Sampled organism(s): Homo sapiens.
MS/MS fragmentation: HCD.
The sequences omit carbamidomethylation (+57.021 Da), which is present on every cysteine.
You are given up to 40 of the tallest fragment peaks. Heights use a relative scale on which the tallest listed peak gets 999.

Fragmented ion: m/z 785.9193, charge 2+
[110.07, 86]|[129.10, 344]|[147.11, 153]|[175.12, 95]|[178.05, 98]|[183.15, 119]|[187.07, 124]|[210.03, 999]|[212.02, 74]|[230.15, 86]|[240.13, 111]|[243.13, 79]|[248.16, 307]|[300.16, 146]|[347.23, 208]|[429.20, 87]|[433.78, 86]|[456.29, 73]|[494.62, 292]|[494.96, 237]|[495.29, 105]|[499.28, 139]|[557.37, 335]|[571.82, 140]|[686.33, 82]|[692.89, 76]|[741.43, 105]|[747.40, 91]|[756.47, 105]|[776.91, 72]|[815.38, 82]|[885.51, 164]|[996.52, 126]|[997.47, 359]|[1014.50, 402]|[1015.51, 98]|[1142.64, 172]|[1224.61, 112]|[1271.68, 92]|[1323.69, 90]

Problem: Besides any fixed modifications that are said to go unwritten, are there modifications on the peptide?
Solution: Negative.

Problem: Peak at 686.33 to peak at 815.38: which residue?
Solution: The interval measures 129.05 and matches glutamate (E), residue mass 129.04.

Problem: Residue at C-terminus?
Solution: Lysine, i.e. K.

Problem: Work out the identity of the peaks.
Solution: [(129.10, "y1-H2O"), (557.37, "y5"), (248.16, "y2"), (347.23, "y3"), (1142.64, "y10"), (885.51, "y8"), (147.11, "y1"), (300.16, "b3"), (571.82, "y10^2"), (996.52, "y9-H2O"), (187.07, "b2"), (1224.61, "b11"), (756.47, "y7"), (1271.68, "y11"), (1323.69, "b12"), (429.20, "b4"), (230.15, "y2-H2O"), (686.33, "b6"), (815.38, "b7"), (243.13, "internal-EL"), (692.89, "y12^2"), (776.91, "precursor-H2O^2")]

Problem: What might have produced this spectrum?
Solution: GELEKEEAQPIVTK, secure, 99%

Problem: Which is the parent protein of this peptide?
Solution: Heterogeneous nuclear ribonucleoprotein U-like protein 2 (HNRNPUL2, Q1KMD3), residues 611 to 624.

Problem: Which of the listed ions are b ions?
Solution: b2, b3, b4, b6, b7, b11 and b12.

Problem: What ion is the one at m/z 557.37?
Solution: Identity of m/z 557.37: y5 - the last 5 residues (PIVTK), charge 1+.